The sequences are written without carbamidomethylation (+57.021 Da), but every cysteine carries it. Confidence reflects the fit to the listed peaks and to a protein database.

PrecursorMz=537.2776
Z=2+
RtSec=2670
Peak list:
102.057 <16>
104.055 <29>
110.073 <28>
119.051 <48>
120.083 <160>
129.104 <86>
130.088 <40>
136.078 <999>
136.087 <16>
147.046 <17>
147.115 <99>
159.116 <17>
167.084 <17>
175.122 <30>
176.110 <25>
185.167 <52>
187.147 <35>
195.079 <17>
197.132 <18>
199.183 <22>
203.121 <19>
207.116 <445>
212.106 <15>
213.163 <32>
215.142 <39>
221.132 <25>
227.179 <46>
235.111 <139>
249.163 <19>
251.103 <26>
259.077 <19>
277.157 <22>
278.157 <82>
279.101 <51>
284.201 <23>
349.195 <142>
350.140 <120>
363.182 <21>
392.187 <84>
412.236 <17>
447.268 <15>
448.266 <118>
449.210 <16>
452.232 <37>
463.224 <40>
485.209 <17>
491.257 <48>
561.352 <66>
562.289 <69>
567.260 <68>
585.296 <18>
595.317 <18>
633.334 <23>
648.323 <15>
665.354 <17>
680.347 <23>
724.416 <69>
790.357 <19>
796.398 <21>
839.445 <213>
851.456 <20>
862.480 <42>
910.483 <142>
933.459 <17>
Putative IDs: {"YADYIVAMK": "firm"}
Modifications: none | Chemical formula: C50H76N10O14S | Monoisotopic mass: 1072.5263 Da | Mass error: +13.3 ppm | Backbone bonds with an ion: 8 of 8 | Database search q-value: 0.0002 | Taxon: Brochothrix thermosphacta | Observed mass: 1072.541 Da
Peak identities:
- 104.055: imm. M
- 129.104: y1-H2O+
- 130.088: y1-NH3+
- 136.078: imm. Y
- 147.115: y1+
- 185.167: internal IV-CO
- 207.116: a2+
- 213.163: internal IV
- 235.111: b2+
- 249.163: internal YI-CO
- 277.157: internal YI
- 278.157: y2+
- 279.101: internal DY
- 284.201: internal IVA
- 349.195: y3+
- 350.140: b3+
- 392.187: internal DYI
- 447.268: internal YIVA
- 448.266: y4+
- 463.224: internal ADYI
- 491.257: internal DYIV
- 561.352: y5+
- 724.416: y6+
- 796.398: b7+
- 839.445: y7+
- 910.483: y8+

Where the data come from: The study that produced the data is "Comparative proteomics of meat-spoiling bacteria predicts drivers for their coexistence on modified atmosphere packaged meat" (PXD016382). The sample: material: bacterial cells; medium: meat simulation medium; time: exponential growth phase. The proteins were cleaved with trypsin. How were the spectra acquired? On Q Exactive HF-X, using HCD.